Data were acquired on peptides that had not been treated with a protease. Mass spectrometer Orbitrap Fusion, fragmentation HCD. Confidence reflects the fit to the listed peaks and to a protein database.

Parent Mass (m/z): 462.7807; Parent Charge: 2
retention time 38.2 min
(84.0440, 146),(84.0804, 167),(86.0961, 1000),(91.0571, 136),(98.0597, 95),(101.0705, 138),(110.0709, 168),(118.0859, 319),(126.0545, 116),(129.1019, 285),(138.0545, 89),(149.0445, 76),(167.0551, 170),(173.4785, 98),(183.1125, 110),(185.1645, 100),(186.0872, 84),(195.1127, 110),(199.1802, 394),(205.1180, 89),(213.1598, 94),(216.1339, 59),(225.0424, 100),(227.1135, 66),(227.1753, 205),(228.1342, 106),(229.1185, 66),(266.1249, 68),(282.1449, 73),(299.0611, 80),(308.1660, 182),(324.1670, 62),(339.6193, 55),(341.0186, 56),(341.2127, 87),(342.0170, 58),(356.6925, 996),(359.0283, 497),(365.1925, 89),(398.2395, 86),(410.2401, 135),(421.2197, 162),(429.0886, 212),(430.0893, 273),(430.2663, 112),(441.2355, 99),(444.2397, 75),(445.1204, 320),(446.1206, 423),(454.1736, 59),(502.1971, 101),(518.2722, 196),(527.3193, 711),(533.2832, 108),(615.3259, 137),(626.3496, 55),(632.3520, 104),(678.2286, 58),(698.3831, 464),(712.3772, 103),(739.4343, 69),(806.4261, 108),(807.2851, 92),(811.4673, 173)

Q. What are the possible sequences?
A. ILGNPPSKV
Reliability: near certain
Could also be: none

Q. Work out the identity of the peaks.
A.
* 118.0859 = y1
* 430.2663 = y4
* 527.3193 = y5
* 698.3831 = y7
* 811.4673 = y8
* 227.1753 = b2
* 398.2395 = b4
* 199.1802 = a2
* 282.1449 = int(PPS)
* 410.2401 = int(PPSK)
* 84.0804 = immonium K-NH3
* 86.0961 = immonium L/I

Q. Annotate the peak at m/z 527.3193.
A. That's y5 at m/z 527.3193, in other words the last 5 residues (PPSKV), charge 1+.

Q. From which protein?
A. RNA-binding protein PNO1 (PNO1, Q9NRX1), residues 229 to 237.

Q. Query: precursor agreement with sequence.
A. +3.1 ppm, based on a calculated m/z of 462.7793.